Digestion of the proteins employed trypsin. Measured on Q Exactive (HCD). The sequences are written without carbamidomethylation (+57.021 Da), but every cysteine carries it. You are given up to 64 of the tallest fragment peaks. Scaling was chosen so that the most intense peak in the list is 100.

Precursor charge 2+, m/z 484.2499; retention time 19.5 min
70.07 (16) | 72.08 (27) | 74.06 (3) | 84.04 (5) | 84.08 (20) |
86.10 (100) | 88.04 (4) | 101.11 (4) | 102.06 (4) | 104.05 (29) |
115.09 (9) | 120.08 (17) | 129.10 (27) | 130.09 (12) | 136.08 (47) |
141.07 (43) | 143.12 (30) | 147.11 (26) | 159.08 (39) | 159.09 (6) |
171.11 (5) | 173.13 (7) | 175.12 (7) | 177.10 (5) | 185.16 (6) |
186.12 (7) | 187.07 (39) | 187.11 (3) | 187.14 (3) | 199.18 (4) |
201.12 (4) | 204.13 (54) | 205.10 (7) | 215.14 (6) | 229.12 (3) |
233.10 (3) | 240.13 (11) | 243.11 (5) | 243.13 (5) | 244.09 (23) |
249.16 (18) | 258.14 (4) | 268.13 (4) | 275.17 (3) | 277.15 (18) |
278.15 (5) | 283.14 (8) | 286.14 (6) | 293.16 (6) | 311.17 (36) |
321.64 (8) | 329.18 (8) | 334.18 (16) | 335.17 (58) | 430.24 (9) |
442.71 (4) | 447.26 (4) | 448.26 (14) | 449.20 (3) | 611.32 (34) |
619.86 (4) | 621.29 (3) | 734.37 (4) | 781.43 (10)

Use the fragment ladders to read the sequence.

The neutral mass is 966.485 Da for the 2+ precursor at m/z 484.2499.

For the y series, read from the C-terminus and start from water plus a proton (19.018):
y1 147.11: +128.09 = K
y2 204.13: +57.02 = G
y3 335.17: +131.04 = M
y4 448.26: +113.09 = L/I
y5 611.32: +163.06 = Y
y7 781.43: +170.11 = a gap that fits A + V, or G + L/I (order open)
From: last y ion; to: whole peptide (MH+); difference: 186.06 = a gap that fits W, or A + D, or E + G (order open)

b-ion series, N-terminus onward, starting at 1.007 (a proton):
b ion 187.07: +186.06 = a gap that fits W, or A + D, or E + G (order open)
b ion 244.09: +57.02 = G

b 244.09 plus y 611.32 differs from the neutral mass plus two protons by 113.09 = L/I

The steps fix <gap 186.06>GLYLMGK, where a mass stands for residues that they leave open. Each L may be isoleucine.

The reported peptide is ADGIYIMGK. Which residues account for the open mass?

AD weighs 186.064, for the gap of 186.06.
Peptide mass: 966.484 Da (calculated).

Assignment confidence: confident, 99%
Annotated peaks: {"y1": 147.11, "y2": 204.13, "y3": 335.17, "y4": 448.26, "y5": 611.32, "y7": 781.43, "b2": 187.07, "b3": 244.09, "y1-H2O": 129.10, "y1-NH3": 130.09, "y2-H2O": 186.12, "y2-NH3": 187.11, "a2": 159.08, "internal GI-CO": 143.12, "internal GI": 171.11, "internal IY-CO": 249.16, "internal IY": 277.15, "internal DGI": 286.14, "internal GIY": 334.18, "internal GIYI": 447.26, "internal DGIY": 449.20, "imm K-NH3": 84.08, "imm L/I": 86.10, "imm D": 88.04, "imm K": 101.11, "imm M": 104.05, "imm Y": 136.08}